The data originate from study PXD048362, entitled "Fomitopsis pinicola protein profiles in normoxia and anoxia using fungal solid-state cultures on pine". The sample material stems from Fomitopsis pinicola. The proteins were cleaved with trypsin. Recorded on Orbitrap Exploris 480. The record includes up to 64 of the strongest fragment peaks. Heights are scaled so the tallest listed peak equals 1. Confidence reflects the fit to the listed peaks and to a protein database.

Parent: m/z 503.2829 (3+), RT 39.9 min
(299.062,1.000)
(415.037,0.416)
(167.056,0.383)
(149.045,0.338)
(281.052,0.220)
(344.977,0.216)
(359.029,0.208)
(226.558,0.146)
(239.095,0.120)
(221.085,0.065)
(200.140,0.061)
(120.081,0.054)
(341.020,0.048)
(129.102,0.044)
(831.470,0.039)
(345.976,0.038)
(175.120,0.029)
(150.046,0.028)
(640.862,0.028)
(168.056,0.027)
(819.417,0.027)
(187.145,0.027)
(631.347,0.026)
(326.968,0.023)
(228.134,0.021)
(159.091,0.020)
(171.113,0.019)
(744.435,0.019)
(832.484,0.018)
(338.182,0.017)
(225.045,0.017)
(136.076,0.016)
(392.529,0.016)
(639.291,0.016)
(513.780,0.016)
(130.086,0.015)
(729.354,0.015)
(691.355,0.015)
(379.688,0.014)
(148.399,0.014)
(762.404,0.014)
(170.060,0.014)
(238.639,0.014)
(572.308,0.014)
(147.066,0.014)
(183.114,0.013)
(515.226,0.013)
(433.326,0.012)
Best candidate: NLVGVGHSLGGGTLAR (90%)
Mods: none | Elemental formula: C64H110N22O20 | Precursor mass error: +0.1 ppm | Bond coverage: 5 of 15 | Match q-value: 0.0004 | Observed mass: 1506.827 Da
Matched peaks: 175.120 y1, 631.347 y7, 744.435 y8, 831.470 y9, 640.862 y14 2+, 228.134 b2, 200.140 a2